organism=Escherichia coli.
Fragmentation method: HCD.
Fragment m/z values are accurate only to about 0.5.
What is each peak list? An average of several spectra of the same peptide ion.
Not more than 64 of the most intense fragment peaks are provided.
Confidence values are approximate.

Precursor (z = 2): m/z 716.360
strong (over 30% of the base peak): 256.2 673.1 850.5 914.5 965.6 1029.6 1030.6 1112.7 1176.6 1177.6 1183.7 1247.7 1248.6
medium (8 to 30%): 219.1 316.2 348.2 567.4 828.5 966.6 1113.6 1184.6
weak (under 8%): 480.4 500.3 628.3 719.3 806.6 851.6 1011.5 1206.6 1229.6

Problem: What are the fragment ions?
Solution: 567.4 -> y5; 914.5 -> y8 +SIM(+15.99); 1029.6 -> y9 +D; 1176.6 -> y10 +F; 1247.7 -> y11 +A; 673.1 -> y12++ +P; 256.2 -> b3 +SPA; 1011.5 -> y9-H2O; 1229.6 -> y11-H2O; 500.3 -> b5-H2O; 1030.6 -> y9 13C; 1177.6 -> y10 13C; 1248.6 -> y11 13C

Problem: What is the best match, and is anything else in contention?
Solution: SPAFDSIM(+15.99)AETL(+6.02)K, probability 99%

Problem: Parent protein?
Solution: Periplasmic oligopeptide-binding protein OppA (oppA, P23843), residues 469 to 481.

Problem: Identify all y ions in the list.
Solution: y5, y8, y9, y10, y11 and y12.

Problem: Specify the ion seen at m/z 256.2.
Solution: m/z 256.2 is labelled b3, which refers to the first 3 residues (SPA), charge 1+.

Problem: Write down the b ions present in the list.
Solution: b3.